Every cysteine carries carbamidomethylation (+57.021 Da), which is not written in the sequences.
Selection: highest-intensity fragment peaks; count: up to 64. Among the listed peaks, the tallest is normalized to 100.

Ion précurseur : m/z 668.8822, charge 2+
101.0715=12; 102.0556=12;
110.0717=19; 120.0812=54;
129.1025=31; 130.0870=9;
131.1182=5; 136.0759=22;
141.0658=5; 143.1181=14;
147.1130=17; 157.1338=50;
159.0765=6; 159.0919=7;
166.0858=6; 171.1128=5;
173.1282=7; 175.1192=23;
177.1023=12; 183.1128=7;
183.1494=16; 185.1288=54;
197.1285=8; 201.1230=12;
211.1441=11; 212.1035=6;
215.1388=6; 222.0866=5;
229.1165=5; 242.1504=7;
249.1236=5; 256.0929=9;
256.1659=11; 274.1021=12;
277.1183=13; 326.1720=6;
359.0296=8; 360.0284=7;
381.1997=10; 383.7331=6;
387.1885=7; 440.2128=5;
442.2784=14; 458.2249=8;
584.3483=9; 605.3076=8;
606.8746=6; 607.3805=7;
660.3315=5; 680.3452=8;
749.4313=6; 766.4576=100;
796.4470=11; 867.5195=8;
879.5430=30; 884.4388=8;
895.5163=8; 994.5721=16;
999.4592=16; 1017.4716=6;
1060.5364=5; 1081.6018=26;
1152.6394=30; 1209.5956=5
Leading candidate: ALASDLPNLGPLR
P(correct): 0.99
PTMs: none | Precursor mass error: -0.9 ppm | Intensity explained: 55% | Cleavages seen: 7 of 12 | Protein: Stabilin-1 (STAB1, Q9NY15) | Location: 1805-1817 | Protein's organism: Homo sapiens | Neutral mass: 1335.750 Da
Matched peaks: internal-AS-H2O 141.07; internal-LG-CO 143.12; a2+ 157.13; internal-AS 159.08; internal-LG 171.11; y1+ 175.12; internal-LP-CO 183.15; b2+ 185.13; internal-DL-CO 201.12; internal-LP 211.14; internal-PN 212.10; internal-DL 229.12; internal-ASD-H2O 256.09; b3+ 256.17; internal-ASD 274.10; internal-DLP 326.17; y7++ 383.73; internal-LASD 387.19; b5-H2O+ 440.21; y4+ 442.28; b5+ 458.22; y7-NH3+ 749.43; y7+ 766.46; y8+ 879.54; y9+ 994.57; y10+ 1081.60; y11+ 1152.64

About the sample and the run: In terms of species, the sample is from Homo sapiens. Conditions of this sample: material: liver tissue; method: LC-MS/MS, Q Exactive HF. Precursor fragmentation: HCD.